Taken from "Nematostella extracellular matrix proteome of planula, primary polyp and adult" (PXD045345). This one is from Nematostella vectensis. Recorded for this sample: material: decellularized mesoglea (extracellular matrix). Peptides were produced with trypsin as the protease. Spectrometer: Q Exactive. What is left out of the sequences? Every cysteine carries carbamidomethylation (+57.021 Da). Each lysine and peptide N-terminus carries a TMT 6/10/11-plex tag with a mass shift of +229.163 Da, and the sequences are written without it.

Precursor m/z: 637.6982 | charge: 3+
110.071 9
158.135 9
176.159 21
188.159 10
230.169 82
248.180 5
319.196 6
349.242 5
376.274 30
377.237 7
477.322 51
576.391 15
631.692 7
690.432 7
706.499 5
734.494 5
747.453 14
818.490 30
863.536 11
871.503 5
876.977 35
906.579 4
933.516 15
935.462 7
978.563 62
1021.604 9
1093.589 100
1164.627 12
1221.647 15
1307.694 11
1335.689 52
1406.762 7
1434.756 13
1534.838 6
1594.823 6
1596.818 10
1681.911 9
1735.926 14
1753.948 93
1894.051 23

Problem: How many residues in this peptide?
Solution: 11 residues.

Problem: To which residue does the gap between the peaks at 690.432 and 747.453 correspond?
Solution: The peaks are 57.021 apart, matching glycine (G) with residue mass 57.021.

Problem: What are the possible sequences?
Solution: {"FKEDDAGNVTK": "firm"}

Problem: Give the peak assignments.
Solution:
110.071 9 ?
158.135 9 ?
176.159 21 ?
188.159 10 ?
230.169 82 tag ion
248.180 5 ?
319.196 6 ?
349.242 5 a1
376.274 30 y1
377.237 7 b1
477.322 51 y2
576.391 15 y3
631.692 7 prec-H2O(3+)
690.432 7 y4
706.499 5 a2
734.494 5 b2
747.453 14 y5
818.490 30 y6
863.536 11 b3
871.503 5 ?
876.977 35 ?
906.579 4 ?
933.516 15 y7
935.462 7 ?
978.563 62 b4
1021.604 9 ?
1093.589 100 b5
1164.627 12 b6
1221.647 15 b7
1307.694 11 a8
1335.689 52 b8
1406.762 7 a9
1434.756 13 b9
1534.838 6 y10
1594.823 6 ?
1596.818 10 ?
1681.911 9 ?
1735.926 14 ?
1753.948 93 ?
1894.051 23 ?

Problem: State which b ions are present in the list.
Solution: b1, b2, b3, b4, b5, b6, b7, b8 and b9.

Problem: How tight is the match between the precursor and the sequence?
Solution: Expected m/z 637.6979; deviation +0.5 ppm.

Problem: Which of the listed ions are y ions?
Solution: y1, y2, y3, y4, y5, y6, y7 and y10.